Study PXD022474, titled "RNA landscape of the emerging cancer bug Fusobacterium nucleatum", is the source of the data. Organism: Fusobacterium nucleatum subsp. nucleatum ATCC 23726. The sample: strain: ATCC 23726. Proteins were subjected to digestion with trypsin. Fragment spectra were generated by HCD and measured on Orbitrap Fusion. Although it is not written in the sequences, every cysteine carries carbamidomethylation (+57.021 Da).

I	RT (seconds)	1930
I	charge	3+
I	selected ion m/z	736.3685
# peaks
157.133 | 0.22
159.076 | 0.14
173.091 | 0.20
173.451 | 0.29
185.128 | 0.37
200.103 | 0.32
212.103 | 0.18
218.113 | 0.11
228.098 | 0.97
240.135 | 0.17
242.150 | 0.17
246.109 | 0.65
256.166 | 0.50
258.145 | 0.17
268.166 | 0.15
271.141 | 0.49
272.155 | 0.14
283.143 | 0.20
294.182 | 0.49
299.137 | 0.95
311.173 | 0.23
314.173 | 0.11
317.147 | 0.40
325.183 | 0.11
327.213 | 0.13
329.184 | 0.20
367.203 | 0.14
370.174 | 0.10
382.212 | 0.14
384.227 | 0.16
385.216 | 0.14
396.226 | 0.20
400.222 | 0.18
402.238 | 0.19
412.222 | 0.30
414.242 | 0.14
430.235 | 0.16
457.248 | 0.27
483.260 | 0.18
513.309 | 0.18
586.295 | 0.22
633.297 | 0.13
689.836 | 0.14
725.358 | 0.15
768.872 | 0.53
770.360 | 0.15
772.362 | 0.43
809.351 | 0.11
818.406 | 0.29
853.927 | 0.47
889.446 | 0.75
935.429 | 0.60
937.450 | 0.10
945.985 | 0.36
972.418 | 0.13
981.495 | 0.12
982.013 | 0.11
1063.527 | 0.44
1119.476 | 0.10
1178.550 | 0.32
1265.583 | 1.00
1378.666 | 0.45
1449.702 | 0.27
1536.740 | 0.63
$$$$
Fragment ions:
* 294.182 = y2
* 457.248 = y3
* 586.295 = y4
* 772.362 = y6
* 935.429 = y7
* 1063.527 = y8
* 1178.550 = y9
* 1265.583 = y10
* 633.297 = y10²⁺
* 1378.666 = y11
* 689.836 = y11²⁺
* 1449.702 = y12
* 725.358 = y12²⁺
* 1536.740 = y13
* 768.872 = y13²⁺
* 818.406 = y14²⁺
* 853.927 = y15²⁺
* 889.446 = y16²⁺
* 945.985 = y17²⁺
* 981.495 = y18²⁺
* 246.109 = b3
* 317.147 = b4
* 430.235 = b5
* 228.098 = b3-H2O
* 299.137 = b4-H2O
* 412.222 = b5-H2O
* 483.260 = b6-H2O
* 218.113 = a3
* 402.238 = a5
* 157.133 = internal AL-CO
* 185.128 = internal AL
* 242.150 = internal AAV
* 256.166 = internal ALA
* 329.184 = internal AAVS
Likeliest peptide: SGTALAAVSALSDKYGEEYFK
Chance of being right: 99%
PTMs: none; Molecular formula: C99H151N23O34; Calculated mass: 2206.0794 Da; Error: +1.9 ppm; Cleavages seen: 16 of 20; Measured neutral mass: 2206.084 Da